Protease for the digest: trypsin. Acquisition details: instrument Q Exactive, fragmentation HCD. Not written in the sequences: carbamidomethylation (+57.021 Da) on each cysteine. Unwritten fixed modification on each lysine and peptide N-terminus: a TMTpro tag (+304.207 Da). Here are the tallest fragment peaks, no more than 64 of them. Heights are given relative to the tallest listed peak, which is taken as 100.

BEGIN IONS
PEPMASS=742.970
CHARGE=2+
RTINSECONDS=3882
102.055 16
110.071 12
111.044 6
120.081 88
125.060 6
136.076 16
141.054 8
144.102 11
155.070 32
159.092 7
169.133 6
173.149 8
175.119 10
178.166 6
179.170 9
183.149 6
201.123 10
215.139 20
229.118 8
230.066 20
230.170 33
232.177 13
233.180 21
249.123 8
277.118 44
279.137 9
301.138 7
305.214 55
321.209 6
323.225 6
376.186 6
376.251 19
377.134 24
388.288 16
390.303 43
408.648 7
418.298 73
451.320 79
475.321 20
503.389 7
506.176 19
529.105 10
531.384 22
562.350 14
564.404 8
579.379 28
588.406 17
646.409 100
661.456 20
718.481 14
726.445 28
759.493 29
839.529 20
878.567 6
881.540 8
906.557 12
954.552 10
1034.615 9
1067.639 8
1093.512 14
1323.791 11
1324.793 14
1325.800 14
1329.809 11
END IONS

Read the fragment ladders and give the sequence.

The uncharged mass of the precursor at m/z 742.970 (2+) is 1483.925 Da.

y ions read from the C-terminal end; the starting point is water plus a proton (19.018):
y1 451.320: +432.302 = K(+304.21)
y2 579.379: +128.059 = Q
y3 726.445: +147.066 = F
y4 839.529: +113.084 = L/I
y5 954.552: +115.023 = D
y6 1067.639: +113.087 = L/I
Final y -> MH+: 417.29 = L/I with the terminal +304.21

The b series goes from the N-terminus, and its starting value is a proton (1.007):
b1 418.298: +417.291 = L/I with the terminal +304.21
b2 531.384: +113.086 = L/I
b3 646.409: +115.025 = D
b4 759.493: +113.084 = L/I
b5 906.557: +147.064 = F
b6 1034.615: +128.058 = Q
Subtract the last b ion from the whole peptide (MH+, less water): 432.31 = K(+304.21)

The match is LIDIFQK (calculated mass 1483.926 Da). The mass differences alone cannot distinguish L from I.

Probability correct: 0.99
Ion assignments:
451.320	y1
579.379	y2
726.445	y3
839.529	y4
954.552	y5
1067.639	y6
418.298	b1
531.384	b2
646.409	b3
759.493	b4
906.557	b5
1034.615	b6
562.350	y2-NH3
390.303	a1
503.389	a2
878.567	a5
201.123	internal-ID-CO
229.118	internal-ID
376.186	internal-DIF
120.081	imm(F)
305.214	cleaved tag